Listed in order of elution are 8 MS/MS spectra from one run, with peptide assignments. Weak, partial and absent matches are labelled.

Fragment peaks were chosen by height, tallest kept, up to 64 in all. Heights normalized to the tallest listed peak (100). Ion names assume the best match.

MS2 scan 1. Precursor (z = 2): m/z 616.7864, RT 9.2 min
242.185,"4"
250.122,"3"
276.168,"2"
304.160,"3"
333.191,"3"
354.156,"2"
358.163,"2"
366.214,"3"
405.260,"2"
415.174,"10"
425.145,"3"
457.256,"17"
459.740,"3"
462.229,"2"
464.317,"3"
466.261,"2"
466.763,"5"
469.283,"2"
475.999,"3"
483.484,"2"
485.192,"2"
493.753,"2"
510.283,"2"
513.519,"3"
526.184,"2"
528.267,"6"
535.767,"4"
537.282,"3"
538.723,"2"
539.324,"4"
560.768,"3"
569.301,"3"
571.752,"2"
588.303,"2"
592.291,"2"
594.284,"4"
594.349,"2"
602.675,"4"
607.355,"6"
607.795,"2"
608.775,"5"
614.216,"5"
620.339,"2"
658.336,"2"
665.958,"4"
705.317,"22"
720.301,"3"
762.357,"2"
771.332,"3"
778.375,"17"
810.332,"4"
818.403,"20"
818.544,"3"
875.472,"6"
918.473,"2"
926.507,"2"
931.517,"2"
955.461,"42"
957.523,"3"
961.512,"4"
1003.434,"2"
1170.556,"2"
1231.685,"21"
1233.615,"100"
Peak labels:
955.461,y8+
705.317,y6+
818.403,y7+
415.174,b3+
333.191,y3+
250.122,a2+
276.168,y2+
462.229,y4+
Suggested sequence: (cam)-GYHLNEEGTR
Reliability: tentative, 60%
Precursor neutral mass: 1231.558 Da

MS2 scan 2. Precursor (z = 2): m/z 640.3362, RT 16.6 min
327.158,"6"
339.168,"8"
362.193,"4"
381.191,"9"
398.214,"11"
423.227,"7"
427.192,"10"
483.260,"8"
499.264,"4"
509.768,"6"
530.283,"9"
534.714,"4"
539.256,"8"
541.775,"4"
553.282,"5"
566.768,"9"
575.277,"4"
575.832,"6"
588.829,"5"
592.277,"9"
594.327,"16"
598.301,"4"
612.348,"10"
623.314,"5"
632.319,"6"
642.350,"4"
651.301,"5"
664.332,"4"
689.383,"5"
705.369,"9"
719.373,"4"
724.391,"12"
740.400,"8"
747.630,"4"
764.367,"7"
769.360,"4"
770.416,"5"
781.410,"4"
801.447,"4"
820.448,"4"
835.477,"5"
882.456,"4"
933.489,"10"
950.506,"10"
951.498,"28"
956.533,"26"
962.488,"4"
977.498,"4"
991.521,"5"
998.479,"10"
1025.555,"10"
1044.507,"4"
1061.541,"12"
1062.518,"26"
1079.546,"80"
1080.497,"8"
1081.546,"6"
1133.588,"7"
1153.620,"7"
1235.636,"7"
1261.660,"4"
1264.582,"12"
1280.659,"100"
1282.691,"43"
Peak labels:
1079.546,y9+
1062.518,y9-NH3+
1061.541,y9-H2O+
398.214,y3+
933.489,y8-NH3+
950.506,y8+
612.348,y5+
381.191,y3-NH3+
339.168,int(D(-h2o)LQ)
740.400,y6+
835.477,y7-H2O+
651.301,b6-NH3+
362.193,y6-NH3++
499.264,y4+
781.410,b7+
882.456,b8+
Suggested sequence: SLED(-h2o)LQLTHNK
Reliability: tentative, 45%
Lower-ranked matches: SLEDLQLT(-h2o)HNK (speculative, 5%); SLE(-h2o)DLQLTHNK (speculative, 5%)
The site of the modification is ambiguous.
Precursor neutral mass: 1278.658 Da

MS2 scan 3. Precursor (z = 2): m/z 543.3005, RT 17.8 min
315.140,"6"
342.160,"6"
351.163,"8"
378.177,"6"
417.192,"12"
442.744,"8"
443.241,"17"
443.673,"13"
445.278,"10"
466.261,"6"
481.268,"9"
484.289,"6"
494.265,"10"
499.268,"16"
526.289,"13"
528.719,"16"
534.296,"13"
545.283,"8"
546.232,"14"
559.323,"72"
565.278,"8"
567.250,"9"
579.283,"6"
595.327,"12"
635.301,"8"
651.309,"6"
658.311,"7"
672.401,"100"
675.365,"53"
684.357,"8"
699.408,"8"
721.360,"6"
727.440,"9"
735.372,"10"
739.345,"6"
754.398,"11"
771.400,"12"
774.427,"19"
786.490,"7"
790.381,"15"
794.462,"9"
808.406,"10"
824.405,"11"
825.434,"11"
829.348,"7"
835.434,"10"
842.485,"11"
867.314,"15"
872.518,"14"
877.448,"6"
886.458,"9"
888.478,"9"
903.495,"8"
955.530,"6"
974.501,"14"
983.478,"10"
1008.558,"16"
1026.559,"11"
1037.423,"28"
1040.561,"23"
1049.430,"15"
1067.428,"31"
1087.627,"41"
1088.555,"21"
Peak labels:
672.401,y6+
559.323,y5+
872.518,y8+
534.296,parent-H2O++
808.406,b9-H2O+
445.278,y4+
Suggested sequence: S(-h2o)SGSLLNNAIK
Reliability: speculative, 20%
Lower-ranked matches: SS(-h2o)GSLLNNAIK (speculative, 20%)
The site of the modification is ambiguous.
Precursor neutral mass: 1084.586 Da

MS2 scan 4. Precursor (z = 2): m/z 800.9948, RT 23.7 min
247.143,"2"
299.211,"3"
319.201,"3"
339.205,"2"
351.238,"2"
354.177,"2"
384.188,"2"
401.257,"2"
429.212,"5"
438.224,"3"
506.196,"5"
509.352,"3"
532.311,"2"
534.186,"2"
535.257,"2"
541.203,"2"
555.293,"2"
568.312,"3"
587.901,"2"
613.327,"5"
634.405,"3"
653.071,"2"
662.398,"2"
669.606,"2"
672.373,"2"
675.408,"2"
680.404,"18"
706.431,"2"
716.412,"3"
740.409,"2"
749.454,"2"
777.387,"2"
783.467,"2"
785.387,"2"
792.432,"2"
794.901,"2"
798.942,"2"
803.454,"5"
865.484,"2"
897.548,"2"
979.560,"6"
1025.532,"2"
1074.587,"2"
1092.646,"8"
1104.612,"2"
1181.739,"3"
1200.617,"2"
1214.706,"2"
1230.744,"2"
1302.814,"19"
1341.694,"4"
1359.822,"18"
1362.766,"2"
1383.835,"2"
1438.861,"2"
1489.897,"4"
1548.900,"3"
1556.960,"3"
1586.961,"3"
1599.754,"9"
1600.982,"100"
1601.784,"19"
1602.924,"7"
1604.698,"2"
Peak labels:
1302.814,y11+
680.404,y6+
1359.822,y12+
1092.646,y9+
979.560,y8+
1181.739,b10+
319.201,y3+
509.352,b5+
299.211,b3+
1383.835,b12+
662.398,y6-H2O+
Suggested sequence: LKGPLLNK(cam)FLTTAK
Reliability: fair, 70%
Precursor neutral mass: 1599.975 Da

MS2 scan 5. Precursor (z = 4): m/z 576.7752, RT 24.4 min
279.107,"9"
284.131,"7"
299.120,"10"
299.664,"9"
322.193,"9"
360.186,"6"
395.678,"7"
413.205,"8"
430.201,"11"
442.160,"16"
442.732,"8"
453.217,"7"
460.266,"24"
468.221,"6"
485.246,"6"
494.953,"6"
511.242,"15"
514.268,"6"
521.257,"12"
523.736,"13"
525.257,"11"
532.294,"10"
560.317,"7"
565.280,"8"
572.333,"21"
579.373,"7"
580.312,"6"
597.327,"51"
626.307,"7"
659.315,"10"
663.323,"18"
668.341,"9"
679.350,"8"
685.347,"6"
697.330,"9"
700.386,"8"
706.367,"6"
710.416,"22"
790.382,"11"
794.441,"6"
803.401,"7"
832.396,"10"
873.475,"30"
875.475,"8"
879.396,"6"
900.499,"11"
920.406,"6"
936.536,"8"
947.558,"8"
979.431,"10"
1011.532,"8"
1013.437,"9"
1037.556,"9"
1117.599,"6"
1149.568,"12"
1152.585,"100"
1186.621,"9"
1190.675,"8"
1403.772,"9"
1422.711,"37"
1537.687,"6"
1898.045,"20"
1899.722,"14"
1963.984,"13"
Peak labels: no ion series assigned
Suggested sequence: no confident match
Precursor neutral mass: 2303.072 Da

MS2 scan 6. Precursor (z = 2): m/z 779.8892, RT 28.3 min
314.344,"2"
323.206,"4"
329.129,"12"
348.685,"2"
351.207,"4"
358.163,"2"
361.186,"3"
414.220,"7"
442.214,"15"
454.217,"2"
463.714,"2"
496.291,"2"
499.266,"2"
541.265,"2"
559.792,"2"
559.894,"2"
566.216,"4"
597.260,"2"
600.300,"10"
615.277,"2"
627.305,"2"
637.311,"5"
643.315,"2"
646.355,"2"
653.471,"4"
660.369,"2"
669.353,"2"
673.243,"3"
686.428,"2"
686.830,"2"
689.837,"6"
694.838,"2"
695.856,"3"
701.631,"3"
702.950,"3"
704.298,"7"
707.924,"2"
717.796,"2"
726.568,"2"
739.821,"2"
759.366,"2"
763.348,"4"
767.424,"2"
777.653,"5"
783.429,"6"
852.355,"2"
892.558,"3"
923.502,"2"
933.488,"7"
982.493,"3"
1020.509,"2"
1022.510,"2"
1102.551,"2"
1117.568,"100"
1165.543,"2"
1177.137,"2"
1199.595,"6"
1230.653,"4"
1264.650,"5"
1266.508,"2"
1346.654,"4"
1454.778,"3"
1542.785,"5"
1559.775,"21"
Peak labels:
1117.568,y10+
442.214,b4+
329.129,b3+
414.220,a4+
933.488,y8+
1230.653,y11+
695.856,y12++
361.186,y3+
1020.509,y9+
686.830,y12-H2O++
Suggested sequence: PAC(cam)LPSPNYVVADR
Reliability: good, 90%
Matched intensity: 47% | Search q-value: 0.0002 | Precursor neutral mass: 1557.764 Da | Order taken from the database: P1-A2, P7-V11, A12-R14

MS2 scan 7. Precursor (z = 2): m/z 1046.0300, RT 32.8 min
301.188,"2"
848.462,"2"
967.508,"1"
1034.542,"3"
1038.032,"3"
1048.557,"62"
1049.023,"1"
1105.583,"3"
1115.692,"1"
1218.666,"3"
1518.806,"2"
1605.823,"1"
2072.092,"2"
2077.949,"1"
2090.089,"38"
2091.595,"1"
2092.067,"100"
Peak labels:
1218.666,y10+
1034.542,y8+
1105.583,y9+
848.462,y7+
301.188,y3+
Suggested sequence: M(ox)SQGISSYLAWYQQKPGK with an M+3 precursor
Reliability: good, 90%
Matched intensity: 5% | Precursor neutral mass: 2090.045 Da (M+3 peak) | Order taken from the database: M1-Y8, Y12-K15, P16-K18

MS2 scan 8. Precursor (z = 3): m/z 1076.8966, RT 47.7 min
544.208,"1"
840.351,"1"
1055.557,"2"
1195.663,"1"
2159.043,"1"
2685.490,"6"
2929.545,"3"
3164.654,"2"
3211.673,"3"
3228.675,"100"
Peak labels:
3228.675,parent+
2685.490,y24+
2929.545,y26+
1055.557,parent-CH4SO+++
544.208,b5+
840.351,b8+
Suggested sequence: PSDPM(ox)PQAPALWIETTAYALLHLLLHEGK
Reliability: speculative, 30%
Lower-ranked matches: PSDP(ox)MPQAPALWIETTAYALLHLLLHEGK (speculative, 15%); P(ox)SDPMPQAPALWIETTAYALLHLLLHEGK (speculative, 10%)
The site of the modification is ambiguous.
Precursor neutral mass: 3227.668 Da

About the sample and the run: Organism(s): Homo sapiens. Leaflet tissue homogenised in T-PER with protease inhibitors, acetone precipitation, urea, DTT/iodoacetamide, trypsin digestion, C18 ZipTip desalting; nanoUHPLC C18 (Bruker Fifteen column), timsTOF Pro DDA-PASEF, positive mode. Enzyme used for proteolysis: trypsin.